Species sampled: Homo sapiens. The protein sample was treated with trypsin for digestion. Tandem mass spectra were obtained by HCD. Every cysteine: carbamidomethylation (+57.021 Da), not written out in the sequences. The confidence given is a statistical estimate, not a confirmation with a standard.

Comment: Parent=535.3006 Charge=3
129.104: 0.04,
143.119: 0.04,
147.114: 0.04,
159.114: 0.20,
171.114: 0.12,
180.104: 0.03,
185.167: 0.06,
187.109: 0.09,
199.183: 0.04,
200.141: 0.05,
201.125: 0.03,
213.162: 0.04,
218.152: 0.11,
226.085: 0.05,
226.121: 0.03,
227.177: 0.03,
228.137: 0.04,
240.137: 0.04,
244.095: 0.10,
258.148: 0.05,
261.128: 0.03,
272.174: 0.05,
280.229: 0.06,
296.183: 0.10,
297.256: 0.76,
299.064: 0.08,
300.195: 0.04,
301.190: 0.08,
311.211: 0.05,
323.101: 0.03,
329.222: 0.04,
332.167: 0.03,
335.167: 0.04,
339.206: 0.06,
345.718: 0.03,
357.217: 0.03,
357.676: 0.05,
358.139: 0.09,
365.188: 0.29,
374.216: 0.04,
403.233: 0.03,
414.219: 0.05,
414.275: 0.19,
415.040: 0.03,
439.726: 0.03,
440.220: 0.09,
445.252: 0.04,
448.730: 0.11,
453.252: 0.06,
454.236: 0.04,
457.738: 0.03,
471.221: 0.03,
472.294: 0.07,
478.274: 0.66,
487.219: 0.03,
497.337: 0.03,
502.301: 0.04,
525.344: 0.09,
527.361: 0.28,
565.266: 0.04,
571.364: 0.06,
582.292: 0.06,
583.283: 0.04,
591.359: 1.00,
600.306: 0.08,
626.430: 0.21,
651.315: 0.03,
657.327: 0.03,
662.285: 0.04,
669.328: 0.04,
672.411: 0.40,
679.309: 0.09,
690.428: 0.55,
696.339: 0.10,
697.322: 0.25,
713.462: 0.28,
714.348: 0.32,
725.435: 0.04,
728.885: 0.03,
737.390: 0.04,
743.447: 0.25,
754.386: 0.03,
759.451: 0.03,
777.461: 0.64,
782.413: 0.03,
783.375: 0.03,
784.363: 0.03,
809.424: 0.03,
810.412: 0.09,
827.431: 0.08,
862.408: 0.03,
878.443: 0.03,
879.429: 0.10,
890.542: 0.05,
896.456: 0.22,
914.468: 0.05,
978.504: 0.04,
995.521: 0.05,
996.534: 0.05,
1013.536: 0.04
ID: LGSVNENLSVLLM[Oxidation]AK (99%)
Formula: C69H122N18O23S
Calculated monoisotopic mass: 1602.8651 Da
Precursor mass error: +9.3 ppm
Bond coverage: 12 of 14
Source protein: Mitochondrial enolase superfamily member 1 (ENOSF1, Q7L5Y1)
Taxon: Homo sapiens
Precursor neutral mass: 1602.880 Da
Fragment annotation: 147.11 y1; 218.15 y2; 365.19 y3; 478.27 y4; 591.36 y5; 296.18 y5^2; 690.43 y6; 345.72 y6^2; 777.46 y7; 890.54 y8; 171.11 b2; 258.15 b3; 357.22 b4; 600.31 b6; 714.35 b7; 827.43 b8; 914.47 b9; 1013.54 b10; 129.10 y1-H2O; 200.14 y2-H2O; 201.13 y2-NH3; 301.19 y3-CH4SO; 414.28 y4-CH4SO; 527.36 y5-CH4SO; 626.43 y6-CH4SO; 713.46 y7-CH4SO; 759.45 y7-H2O; 737.39 y14-NH3^2; 240.14 b3-H2O; 339.21 b4-H2O; 453.25 b5-H2O; 454.24 b5-NH3; 582.29 b6-H2O; 583.28 b6-NH3; 696.34 b7-H2O; 697.32 b7-NH3; 809.42 b8-H2O; 810.41 b8-NH3; 896.46 b9-H2O; 995.52 b10-H2O; 143.12 a2; 329.22 a4; 159.11 internal SV-CO; 185.17 internal VL-CO; 187.11 internal SV; 199.18 internal LL-CO; 213.16 internal VL; 226.09 internal NE-H2O; 227.18 internal LL; 228.14 internal NL; 244.10 internal NE; 261.13 internal LM[Oxidation]; 300.20 internal LSV; 332.17 internal LM[Oxidation]A; 358.14 internal NEN; 374.22 internal LLM[Oxidation]; 445.25 internal LLM[Oxidation]A; 471.22 internal NENL